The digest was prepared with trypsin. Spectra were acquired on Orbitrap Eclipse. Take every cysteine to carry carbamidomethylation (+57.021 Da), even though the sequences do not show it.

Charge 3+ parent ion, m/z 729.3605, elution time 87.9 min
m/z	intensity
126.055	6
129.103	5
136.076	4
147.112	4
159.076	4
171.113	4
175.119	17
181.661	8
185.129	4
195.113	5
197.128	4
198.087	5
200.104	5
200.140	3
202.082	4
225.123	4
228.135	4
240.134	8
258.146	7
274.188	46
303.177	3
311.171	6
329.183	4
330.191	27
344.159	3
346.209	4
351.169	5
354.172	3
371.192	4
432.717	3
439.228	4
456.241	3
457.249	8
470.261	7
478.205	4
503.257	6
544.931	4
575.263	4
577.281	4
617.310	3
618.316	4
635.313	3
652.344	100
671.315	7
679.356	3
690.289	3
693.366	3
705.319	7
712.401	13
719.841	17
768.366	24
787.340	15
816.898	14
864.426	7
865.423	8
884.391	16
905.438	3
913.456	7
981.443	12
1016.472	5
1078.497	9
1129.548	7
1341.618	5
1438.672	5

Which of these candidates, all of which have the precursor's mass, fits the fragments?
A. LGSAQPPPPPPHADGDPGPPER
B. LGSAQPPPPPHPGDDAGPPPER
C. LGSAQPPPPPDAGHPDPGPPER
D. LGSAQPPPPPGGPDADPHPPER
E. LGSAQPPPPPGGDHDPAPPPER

Select C (LGSAQPPPPPDAGHPDPGPPER).

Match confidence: 99%
Peak annotations:
159.076  internal SA
171.113  b2
175.119  y1
195.113  internal PP
200.104  internal AQ
240.134  b3-H2O
258.146  b3
311.171  b4-H2O
329.183  b4
344.159  internal GSAQ
432.717  y8++
439.228  b5-H2O
457.249  b5
478.205  internal PDAGH
575.263  internal PPDAGH
635.313  y6-NH3
652.344  y6
671.315  y13++
719.841  y14++
768.366  y15++
816.898  y16++
864.426  y8
865.423  y17++
1129.548  y11
1341.618  y13
1438.672  y14